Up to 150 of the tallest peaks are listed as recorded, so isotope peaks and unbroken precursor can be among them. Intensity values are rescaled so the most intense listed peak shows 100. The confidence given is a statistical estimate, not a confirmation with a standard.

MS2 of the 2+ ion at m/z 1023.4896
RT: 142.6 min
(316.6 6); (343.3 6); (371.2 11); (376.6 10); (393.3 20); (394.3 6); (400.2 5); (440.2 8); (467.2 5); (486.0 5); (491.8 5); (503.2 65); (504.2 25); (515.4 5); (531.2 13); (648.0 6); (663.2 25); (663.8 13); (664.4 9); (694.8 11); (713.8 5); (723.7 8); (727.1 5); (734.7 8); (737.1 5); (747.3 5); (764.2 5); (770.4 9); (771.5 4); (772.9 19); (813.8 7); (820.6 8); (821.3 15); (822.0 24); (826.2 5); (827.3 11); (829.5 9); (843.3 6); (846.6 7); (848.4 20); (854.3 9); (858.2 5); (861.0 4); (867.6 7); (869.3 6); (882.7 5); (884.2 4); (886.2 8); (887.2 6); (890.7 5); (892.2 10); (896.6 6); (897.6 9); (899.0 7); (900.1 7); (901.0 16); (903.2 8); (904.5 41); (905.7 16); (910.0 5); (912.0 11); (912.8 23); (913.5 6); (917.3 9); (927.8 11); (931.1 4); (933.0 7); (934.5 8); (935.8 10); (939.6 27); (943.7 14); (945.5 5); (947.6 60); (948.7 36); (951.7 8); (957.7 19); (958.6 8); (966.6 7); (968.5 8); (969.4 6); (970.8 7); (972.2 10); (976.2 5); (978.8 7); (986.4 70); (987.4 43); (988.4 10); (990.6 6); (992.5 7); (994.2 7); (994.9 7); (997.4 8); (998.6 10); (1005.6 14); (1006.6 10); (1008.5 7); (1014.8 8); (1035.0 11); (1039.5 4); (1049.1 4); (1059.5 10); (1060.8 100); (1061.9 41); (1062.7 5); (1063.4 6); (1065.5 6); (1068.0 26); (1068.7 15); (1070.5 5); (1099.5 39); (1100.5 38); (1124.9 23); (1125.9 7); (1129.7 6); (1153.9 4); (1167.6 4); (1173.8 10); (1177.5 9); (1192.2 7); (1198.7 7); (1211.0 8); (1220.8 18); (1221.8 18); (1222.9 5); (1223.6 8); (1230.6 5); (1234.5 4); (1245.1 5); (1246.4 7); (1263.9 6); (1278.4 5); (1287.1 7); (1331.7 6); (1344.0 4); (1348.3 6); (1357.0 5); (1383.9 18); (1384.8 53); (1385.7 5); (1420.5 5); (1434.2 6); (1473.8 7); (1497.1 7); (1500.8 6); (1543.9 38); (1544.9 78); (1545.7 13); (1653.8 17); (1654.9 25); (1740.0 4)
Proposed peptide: [TMT6plex]-YPGTSLVIC[Carbamidomethyl]YC[Carbamidomethyl]PC[Carbamidomethyl]IN - 0.99
Precursor error: +1.1 ppm
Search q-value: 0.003
Source protein: Pyruvate:ferredoxin oxidoreductase (PAPYR_13313, A0ABQ8U3Y7)
Species: Paratrimastix pyriformis
Residues the ladder does not order: P2-L6, P12-N15
Ion assignments:
1060.8 → b8
986.4 → y7
503.2 → y4
947.6 → b7
987.4 → y7 isotope
1061.9 → b8 isotope
1099.5 → y8
1543.9 → b11
948.7 → b7 isotope
663.2 → y5
504.2 → y4 isotope
393.3 → b1
848.4 → b6
1383.9 → b10
1220.8 → b9
1653.8 → y14
1014.8 → p-H2O++
820.6 → a6
394.3 → b1 isotope
826.2 → y6

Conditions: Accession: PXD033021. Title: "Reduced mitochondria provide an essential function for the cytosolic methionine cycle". The sample was prepared from Paratrimastix pyriformis. Sample conditions: material: cells; tmt channels: differential centrifugation subcellular fractions (LOPIT). For digestion, trypsin was used. Spectra were acquired by CID fragmentation; the instrument was Orbitrap Fusion. Expect fragment mass errors of up to 0.5 m/z.